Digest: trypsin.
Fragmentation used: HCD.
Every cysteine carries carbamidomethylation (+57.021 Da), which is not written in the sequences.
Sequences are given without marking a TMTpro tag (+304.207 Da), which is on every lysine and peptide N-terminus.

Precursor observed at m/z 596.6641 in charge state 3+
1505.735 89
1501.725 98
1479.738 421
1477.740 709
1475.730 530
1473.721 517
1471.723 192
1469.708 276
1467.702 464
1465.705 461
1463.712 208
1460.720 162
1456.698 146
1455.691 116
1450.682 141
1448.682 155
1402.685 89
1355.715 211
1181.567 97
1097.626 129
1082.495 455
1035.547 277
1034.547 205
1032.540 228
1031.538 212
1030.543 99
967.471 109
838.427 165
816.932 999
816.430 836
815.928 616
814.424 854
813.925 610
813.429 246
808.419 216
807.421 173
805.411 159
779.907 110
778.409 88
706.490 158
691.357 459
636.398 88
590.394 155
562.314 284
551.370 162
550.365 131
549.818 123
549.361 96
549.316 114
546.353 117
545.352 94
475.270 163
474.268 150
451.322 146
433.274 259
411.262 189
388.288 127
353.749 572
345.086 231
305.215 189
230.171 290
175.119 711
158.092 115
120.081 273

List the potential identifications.
QEEFEDVKR
Assignment confidence: 99%

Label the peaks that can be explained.
120.081 immonium F, 158.092 y1-NH3, 175.119 y1, 305.215 intact tag, 353.749 y3++, 411.262 y4++, 433.274 b1, 549.316 y6++, 549.818 y6++ isotope, 562.314 b2, 590.394 y2-NH3, 691.357 b3, 706.490 y3, 838.427 b4, 967.471 b5, 1082.495 b6, 1097.626 y6, 1181.567 b7, 1355.715 y8

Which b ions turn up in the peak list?
b1, b2, b3, b4, b5, b6 and b7.